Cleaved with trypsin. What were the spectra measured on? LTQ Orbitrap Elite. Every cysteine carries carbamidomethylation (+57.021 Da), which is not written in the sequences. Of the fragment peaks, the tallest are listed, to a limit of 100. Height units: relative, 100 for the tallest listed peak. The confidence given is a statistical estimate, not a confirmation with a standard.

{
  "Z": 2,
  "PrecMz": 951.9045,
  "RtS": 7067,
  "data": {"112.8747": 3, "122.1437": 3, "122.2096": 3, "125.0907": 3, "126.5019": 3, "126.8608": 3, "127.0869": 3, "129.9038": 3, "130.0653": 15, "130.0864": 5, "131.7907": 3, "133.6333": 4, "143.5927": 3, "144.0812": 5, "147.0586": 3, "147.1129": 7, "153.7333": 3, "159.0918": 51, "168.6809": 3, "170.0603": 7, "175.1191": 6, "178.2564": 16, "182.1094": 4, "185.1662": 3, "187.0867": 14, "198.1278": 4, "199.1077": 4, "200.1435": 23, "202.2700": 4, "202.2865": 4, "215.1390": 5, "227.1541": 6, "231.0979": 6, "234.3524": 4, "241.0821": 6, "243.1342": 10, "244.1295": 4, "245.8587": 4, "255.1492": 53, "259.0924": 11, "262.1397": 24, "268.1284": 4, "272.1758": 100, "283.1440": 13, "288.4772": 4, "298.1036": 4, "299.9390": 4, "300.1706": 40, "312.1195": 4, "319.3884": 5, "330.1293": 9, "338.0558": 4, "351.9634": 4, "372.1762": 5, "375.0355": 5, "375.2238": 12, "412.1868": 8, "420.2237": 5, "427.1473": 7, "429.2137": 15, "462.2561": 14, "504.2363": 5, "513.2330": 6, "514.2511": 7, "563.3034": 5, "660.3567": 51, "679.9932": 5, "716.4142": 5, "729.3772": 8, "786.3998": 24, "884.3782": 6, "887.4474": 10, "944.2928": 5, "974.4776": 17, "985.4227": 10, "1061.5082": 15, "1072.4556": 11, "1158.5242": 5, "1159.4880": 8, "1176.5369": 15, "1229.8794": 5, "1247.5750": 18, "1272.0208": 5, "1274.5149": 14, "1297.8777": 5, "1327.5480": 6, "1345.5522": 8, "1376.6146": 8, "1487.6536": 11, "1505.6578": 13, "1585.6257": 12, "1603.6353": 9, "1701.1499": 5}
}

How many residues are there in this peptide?
Residues: 17.

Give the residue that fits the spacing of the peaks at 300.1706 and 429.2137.
The interval measures 129.0431 and matches glutamate (E), residue mass 129.0426.

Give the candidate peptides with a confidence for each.
  WLEEADSSTGS[Phospho]PTSIDK, 0.99

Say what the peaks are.
| m/z | ion |
|---|---|
| 130.0864 | y1-NH3 |
| 147.1129 | y1 |
| 159.0918 | immonium W |
| 199.1077 | int(PT) |
| 215.1390 | int(LE-CO) |
| 231.0979 | int(EE-CO) |
| 241.0821 | int(EE-H2O) |
| 243.1342 | int(LE) |
| 244.1295 | y2-H2O |
| 259.0924 | int(EE) |
| 262.1397 | y2 |
| 272.1758 | a2 |
| 300.1706 | b2 |
| 312.1195 | int(EEA-H2O) |
| 330.1293 | int(EEA) |
| 372.1762 | int(LEE) |
| 375.2238 | y3 |
| 429.2137 | b3 |
| 462.2561 | y4 |
| 514.2511 | int(PTSID) |
| 563.3034 | y5 |
| 660.3567 | y6 |
| 729.3772 | y7-H3PO4 |
| 786.3998 | y8-H3PO4 |
| 884.3782 | y8 |
| 887.4474 | y9-H3PO4 |
| 974.4776 | y10-H3PO4 |
| 985.4227 | y9 |
| 1061.5082 | y11-H3PO4 |
| 1072.4556 | y10 |
| 1159.4880 | y11 |
| 1176.5369 | y12-H3PO4 |
| 1247.5750 | y13-H3PO4 |
| 1274.5149 | y12 |
| 1327.5480 | y13-H2O |
| 1345.5522 | y13 |
| 1376.6146 | y14-H3PO4 |
| 1505.6578 | y15-H3PO4 |
| 1585.6257 | y15-H2O |
| 1603.6353 | y15 |

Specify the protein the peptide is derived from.
POU domain, class 3, transcription factor 3 (Pou3f3, P31361), residues 380 to 396; the same sequence is also encoded elsewhere (other genes: 1).